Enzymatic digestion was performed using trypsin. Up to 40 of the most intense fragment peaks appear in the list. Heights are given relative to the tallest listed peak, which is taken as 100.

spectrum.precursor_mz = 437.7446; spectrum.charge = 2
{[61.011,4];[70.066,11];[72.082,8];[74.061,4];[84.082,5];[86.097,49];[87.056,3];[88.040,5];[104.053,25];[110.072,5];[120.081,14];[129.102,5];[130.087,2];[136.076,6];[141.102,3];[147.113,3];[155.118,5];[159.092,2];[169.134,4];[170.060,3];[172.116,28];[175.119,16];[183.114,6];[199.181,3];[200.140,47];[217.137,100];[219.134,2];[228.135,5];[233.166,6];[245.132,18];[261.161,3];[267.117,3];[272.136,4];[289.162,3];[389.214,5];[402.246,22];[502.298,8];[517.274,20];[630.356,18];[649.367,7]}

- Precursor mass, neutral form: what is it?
  873.475 Da [(m/z − 1.00728) × 2].

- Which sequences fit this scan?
  MLLDINR (near certain)

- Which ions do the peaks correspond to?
  175.119 -> y(1) +R; 289.162 -> y(2) +N; 402.246 -> y(3) +I; 517.274 -> y(4) +D; 630.356 -> y(5) +L; 245.132 -> b(2) +ML; 272.136 -> y(2)-NH3; 217.137 -> a(2); 200.140 -> internal IN-CO; 228.135 -> internal IN; 86.097 -> L/I immonium; 87.056 -> N immonium; 88.040 -> D immonium; 104.053 -> M immonium